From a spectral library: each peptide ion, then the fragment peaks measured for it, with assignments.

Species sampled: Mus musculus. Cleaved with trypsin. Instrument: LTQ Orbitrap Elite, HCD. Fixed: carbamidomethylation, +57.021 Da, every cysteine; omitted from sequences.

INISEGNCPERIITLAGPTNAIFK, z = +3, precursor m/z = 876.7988
120.081 (139) [F immonium];
129.102 (583) [y(1)-H2O];
136.075 (213);
147.113 (129) [y(1)];
159.092 (192);
159.112 (131);
175.119 (152);
178.289 (672);
183.113 (187) [int(IS-H2O)];
200.139 (232) [a(2)];
201.123 (118) [int(IS)];
211.108 (98) [b(2)-NH3];
215.139 (156) [int(IT)];
228.134 (999) [b(2)];
265.119 (180);
294.181 (187) [y(2)];
334.140 (184);
341.219 (131) [b(3)];
352.152 (144);
447.223 (139);
592.335 (92) [y(5)];
627.285 (97) [b(11)-NH3²⁺];
645.360 (114);
745.409 (107);
790.438 (172) [y(7)];
847.466 (392) [y(8)];
857.541 (96);
871.500 (112);
918.493 (232) [y(9)];
951.508 (126);
1031.576 (103) [y(10)];
1036.538 (226) [y(19)²⁺];
1101.064 (161) [y(20)²⁺];
1103.642 (727);
1104.631 (158);
1132.635 (275) [y(11)];
1144.584 (346) [y(21)²⁺];
1201.119 (146) [y(22)²⁺];
1201.629 (291) [y(22)²⁺ M+1];
1289.725 (181)
Reliability: confident, 99%